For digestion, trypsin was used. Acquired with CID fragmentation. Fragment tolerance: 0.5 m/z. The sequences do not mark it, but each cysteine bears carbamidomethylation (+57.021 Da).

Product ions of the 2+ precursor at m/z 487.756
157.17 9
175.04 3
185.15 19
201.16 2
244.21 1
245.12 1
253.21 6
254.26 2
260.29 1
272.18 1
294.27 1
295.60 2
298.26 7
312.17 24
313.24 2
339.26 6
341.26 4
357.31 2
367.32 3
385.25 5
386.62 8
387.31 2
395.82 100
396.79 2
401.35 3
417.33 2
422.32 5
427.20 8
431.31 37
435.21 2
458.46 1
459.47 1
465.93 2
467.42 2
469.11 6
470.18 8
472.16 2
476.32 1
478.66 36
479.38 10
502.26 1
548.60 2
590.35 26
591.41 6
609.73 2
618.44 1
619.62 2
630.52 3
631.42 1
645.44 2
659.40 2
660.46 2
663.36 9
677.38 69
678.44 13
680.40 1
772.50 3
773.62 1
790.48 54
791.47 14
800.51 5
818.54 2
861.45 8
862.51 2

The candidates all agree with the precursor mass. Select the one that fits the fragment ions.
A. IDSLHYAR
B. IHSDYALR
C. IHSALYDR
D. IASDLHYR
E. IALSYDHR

E

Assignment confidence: almost certain, 99%
Peak assignments: {"175.04": "y1", "312.17": "y2", "427.20": "y3", "590.35": "y4", "677.38": "y5", "339.26": "y5^2", "790.48": "y6", "395.82": "y6^2", "861.45": "y7", "431.31": "y7^2", "185.15": "b2", "298.26": "b3", "385.25": "b4", "663.36": "b6", "800.51": "b7", "659.40": "y5-18", "367.32": "b4-18", "645.44": "b6-18", "357.31": "a4", "157.17": "a2 or y1-18", "478.66": "prec-18^2", "591.41": "y4 iso1", "678.44": "y5 iso1", "791.47": "y6 iso1", "862.51": "y7 iso1"}